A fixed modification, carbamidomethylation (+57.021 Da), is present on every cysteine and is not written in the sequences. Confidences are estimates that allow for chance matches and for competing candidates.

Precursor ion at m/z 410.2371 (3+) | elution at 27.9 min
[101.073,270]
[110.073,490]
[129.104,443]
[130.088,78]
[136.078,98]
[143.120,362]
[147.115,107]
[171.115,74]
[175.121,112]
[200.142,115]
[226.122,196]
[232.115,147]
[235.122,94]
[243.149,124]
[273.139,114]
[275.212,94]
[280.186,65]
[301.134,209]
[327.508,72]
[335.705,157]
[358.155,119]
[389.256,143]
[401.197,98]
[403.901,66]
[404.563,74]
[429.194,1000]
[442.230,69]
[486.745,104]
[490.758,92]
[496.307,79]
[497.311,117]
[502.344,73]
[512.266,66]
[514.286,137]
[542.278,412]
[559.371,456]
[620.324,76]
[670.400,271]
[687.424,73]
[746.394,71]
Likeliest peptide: HYGALQGLNKK
Conf.: 99%
Formula: C55H89N17O15; Calculated monoisotopic mass: 1227.6724 Da; Bonds covered: 9 of 10; Taxon: Carnobacterium divergens
Peak identities: 429.19 is b4, 110.07 is immonium H, 129.10 is y1-H2O, 542.28 is b5, 143.12 is internal GL-CO, 670.40 is y6-NH3, 101.07 is immonium Q, 301.13 is b2, 335.71 is y6-NH3^2, 389.26 is y3, 514.29 is a5, 243.15 is internal NK, 358.16 is b3, 273.14 is a2, 147.12 is y1, 136.08 is immonium Y, 401.20 is a4, 275.21 is y2, 130.09 is y1-NH3, 171.12 is internal GL, 404.56 is prec-NH3^3, 687.42 is y6, 502.34 is y4, 280.19 is y5^2

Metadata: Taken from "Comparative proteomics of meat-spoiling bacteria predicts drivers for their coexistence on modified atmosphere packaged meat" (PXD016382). The sample: material: bacterial cells; medium: meat simulation medium; time: exponential growth phase. Proteins were digested with trypsin. Tandem mass spectra were obtained on Q Exactive HF-X by means of HCD fragmentation.